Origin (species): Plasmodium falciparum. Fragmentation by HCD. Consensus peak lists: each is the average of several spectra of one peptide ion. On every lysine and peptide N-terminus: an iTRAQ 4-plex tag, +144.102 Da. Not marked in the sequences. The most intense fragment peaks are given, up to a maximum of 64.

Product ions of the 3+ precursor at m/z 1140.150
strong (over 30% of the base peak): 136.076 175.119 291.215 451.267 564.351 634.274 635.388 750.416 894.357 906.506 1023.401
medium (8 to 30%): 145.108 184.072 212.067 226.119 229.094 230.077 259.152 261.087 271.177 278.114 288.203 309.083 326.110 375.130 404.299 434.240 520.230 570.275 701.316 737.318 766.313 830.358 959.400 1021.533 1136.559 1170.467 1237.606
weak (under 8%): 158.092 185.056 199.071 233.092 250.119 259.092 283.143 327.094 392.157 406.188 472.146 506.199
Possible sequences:
- NM(ox)NNMEEFYNNNYDNNTDDGVDALYLR (confidence 99%)
PTMs: oxidation on M2
Chemical formula: C140[13C]3H208N39[15N]O54S2
Backbone bonds with an ion: 17 of 26
Order taken from the database: M5-E6, Y9-N16, G20-V21
Fragment matches:
175.119,y1
288.203,y2
451.267,y3
564.351,y4
635.388,y5
750.416,y6
906.506,y8
1021.533,y9
1136.559,y10
1237.606,y11
259.152,b1
406.188,b2
520.230,b3
634.274,b4
894.357,b6
1023.401,b7
1170.467,b8
158.092,y1-NH3
271.177,y2-NH3
434.240,y3-NH3
570.275,b4-CH4SO
701.316,b5-CH4SO
830.358,b6-CH4SO
959.400,b7-CH4SO
229.094,internal NN
230.077,internal DN
233.092,internal ME-CO
250.119,internal YN-CO
259.092,internal EE
261.087,internal ME
278.114,internal YN
375.130,internal NME
392.157,internal YNN
506.199,internal YNNN
136.076,Y immonium
145.108,cleaved tag